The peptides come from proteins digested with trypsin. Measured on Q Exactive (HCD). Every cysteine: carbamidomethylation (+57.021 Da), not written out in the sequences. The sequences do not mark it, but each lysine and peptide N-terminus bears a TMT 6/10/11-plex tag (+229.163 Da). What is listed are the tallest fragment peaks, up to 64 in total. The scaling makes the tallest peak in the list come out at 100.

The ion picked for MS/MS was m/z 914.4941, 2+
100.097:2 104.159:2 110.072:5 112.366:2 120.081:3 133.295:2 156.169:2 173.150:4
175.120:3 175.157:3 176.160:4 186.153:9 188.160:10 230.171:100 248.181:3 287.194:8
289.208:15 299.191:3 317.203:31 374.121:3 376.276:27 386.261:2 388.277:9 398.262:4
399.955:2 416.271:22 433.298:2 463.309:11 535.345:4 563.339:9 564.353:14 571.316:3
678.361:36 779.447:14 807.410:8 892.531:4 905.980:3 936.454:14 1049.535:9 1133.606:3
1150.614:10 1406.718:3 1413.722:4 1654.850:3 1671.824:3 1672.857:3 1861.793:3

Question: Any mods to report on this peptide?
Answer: Modifications to report: none.

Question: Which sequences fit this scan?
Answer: SVFDEELTNTSK (confident, 99%)

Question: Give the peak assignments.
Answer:
  376.276 y1
  463.309 y2
  564.353 y3
  779.447 y5
  892.531 y6
  1150.614 y8
  317.203 b1
  416.271 b2
  563.339 b3
  678.361 b4
  807.410 b5
  936.454 b6
  1049.535 b7
  398.262 b2-H2O
  289.208 a1
  388.277 a2
  535.345 a3
  905.980 p-NH3^2
  374.121 internal DEE
  120.081 imm(F)
  230.171 cleaved tag

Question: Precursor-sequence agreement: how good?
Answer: Using the theoretical m/z of 914.4907, one obtains an error of +3.8 ppm.

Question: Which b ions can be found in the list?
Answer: b1, b2, b3, b4, b5, b6 and b7.